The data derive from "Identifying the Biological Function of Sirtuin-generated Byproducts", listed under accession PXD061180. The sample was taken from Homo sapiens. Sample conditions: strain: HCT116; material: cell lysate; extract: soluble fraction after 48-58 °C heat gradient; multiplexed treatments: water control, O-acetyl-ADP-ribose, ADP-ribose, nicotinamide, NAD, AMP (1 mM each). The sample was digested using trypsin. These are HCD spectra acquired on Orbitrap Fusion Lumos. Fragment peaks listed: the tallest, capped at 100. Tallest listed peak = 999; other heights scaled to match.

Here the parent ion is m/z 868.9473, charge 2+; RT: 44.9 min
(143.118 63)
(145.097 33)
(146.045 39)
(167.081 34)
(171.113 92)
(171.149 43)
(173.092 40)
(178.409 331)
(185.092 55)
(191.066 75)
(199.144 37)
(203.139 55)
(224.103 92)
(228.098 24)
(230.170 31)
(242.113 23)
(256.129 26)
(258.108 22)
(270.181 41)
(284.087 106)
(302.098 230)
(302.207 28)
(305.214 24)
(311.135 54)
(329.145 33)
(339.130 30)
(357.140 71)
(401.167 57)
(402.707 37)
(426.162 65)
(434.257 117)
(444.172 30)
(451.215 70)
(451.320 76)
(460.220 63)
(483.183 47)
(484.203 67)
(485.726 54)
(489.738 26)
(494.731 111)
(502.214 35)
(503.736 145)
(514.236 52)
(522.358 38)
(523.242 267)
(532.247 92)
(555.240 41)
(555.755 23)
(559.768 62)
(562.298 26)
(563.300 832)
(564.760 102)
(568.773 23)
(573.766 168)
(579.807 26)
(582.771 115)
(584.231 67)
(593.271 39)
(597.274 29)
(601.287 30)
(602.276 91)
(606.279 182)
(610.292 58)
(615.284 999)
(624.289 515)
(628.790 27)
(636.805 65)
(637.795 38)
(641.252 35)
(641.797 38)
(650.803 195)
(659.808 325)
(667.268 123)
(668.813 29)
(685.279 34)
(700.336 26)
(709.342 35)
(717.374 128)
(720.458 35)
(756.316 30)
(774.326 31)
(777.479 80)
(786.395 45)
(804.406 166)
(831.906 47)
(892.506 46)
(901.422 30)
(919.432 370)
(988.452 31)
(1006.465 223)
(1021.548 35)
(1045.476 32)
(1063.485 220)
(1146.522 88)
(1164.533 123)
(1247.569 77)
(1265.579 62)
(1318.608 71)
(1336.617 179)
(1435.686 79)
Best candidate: (+304.21)-EEPGSDSGTTAVVAL, probability 0.99
PTMs: a TMTpro tag on the N-terminus
Elemental formula: C67[13C]7H122N16[15N]2O29
Intensity explained: 33%
Taxon: Homo sapiens
Neutral mass: 1735.880 Da
Residues the ladder does not order: P3-G4, A14-L15
Marked peaks:
  203.139 y2
  224.103 int PGS-H2O
  242.113 int PGS
  270.181 int AVV
  302.207 y3
  305.214 tag ion
  357.140 int PGSD
  434.257 b1
  444.172 int PGSDS
  563.300 b2
  717.374 b4
  786.395 b5-H2O
  804.406 b5
  901.422 b6-H2O
  919.432 b6
  988.452 b7-H2O
  1006.465 b7
  1045.476 b8-H2O
  1063.485 b8
  1146.522 b9-H2O
  1164.533 b9
  1247.569 b10-H2O
  1265.579 b10
  1318.608 b11-H2O
  1336.617 b11
  1435.686 b12